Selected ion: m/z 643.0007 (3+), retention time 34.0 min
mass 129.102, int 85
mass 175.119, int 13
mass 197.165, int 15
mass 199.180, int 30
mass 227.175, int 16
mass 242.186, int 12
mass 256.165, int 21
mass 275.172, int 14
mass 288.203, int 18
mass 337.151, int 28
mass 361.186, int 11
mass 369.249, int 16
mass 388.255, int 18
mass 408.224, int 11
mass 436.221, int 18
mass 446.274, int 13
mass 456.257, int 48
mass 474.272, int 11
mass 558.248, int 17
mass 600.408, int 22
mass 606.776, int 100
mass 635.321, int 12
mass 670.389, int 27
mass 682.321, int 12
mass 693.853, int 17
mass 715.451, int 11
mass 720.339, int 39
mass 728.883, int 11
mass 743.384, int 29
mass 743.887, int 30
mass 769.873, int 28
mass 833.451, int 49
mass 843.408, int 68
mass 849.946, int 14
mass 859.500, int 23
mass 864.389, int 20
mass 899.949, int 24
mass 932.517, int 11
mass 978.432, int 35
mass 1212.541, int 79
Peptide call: KIFVGGIPHNC[Carbamidomethyl]GETELR, probability 99%
Mods: carbamidomethylation on C11 | Molecular formula: C84H135N25O25S | Precursor mass error: +1.1 ppm | Intensity explained: 44% | Cleavages seen: 10 of 16 | From protein: DAZ-associated protein 1 (DAZAP1, Q96EP5) | Species: Homo sapiens | Peptide ends: one end was not made by the enzyme | Order taken from the database: G5-I7, C11-E15
Assignments: 175.119: y1, 242.186: b2, 288.203: y2, 361.186: internal FVGG, 558.248: y9(2+), 606.776: y10(2+), 715.451: b7, 720.339: y13(2+), 769.873: y14(2+), 843.408: y15(2+), 864.389: y7, 899.949: y16(2+), 978.432: y8, 1212.541: y10

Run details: Sample from Homo sapiens. Sample details: strain: IM-9; material: cells; genotype: overexpression of HA-PTTG1; treatment: anti-HA immunoprecipitation (bait HA-PTTG1); extract: anti-HA agarose immunoprecipitate, SDS-PAGE gel bands. The enzyme used for digestion was trypsin. The spectra come from LTQ Orbitrap, and fragmentation was by HCD.